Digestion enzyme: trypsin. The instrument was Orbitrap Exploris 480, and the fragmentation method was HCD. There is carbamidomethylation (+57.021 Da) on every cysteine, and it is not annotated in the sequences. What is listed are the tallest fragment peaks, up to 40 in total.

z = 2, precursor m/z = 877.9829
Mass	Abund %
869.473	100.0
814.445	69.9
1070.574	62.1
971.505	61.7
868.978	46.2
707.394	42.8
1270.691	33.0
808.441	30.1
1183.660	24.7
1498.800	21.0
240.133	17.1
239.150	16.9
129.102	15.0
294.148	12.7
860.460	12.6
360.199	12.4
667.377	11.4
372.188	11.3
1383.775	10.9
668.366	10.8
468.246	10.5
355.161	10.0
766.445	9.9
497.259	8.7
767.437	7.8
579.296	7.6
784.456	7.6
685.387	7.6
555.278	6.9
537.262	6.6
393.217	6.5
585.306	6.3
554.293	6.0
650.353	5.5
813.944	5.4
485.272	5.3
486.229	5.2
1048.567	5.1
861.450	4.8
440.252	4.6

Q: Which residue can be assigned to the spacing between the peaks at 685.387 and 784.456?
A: Difference 99.069, in line with valine (V) (residue mass 99.068).

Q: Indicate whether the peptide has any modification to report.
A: No, there is none to report.

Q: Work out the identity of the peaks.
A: 239.150 b2-H2O; 240.133 b2-NH3; 355.161 b3-NH3; 360.199 y4; 372.188 b3; 468.246 b4-NH3; 485.272 b4; 497.259 y5; 554.293 b5-H2O; 555.278 b5-NH3; 667.377 b6-H2O; 668.366 b6-NH3; 685.387 b6; 707.394 y7; 766.445 b7-H2O; 784.456 b7; 808.441 y8; 813.944 y15++; 868.978 p-H2O++; 869.473 p-NH3++; 971.505 y9; 1048.567 b9; 1070.574 y10; 1183.660 y11; 1270.691 y12; 1383.775 y13; 1498.800 y14

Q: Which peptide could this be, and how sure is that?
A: QKDLSIVYTPLHGAGR, probability 99%

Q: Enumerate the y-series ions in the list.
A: y4, y5, y7, y8, y9, y10, y11, y12, y13, y14 and y15.

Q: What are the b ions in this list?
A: b3, b4, b6, b7 and b9.

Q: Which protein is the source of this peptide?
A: Phospho-sugar mutase (DWX27_08045, A0AAQ0LQ34, Bacteroides intestinalis), residues 230 to 245 (other genes whose proteins hold it: 6).

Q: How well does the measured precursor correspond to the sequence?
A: Using the theoretical m/z of 877.9810, one obtains an error of +2.1 ppm.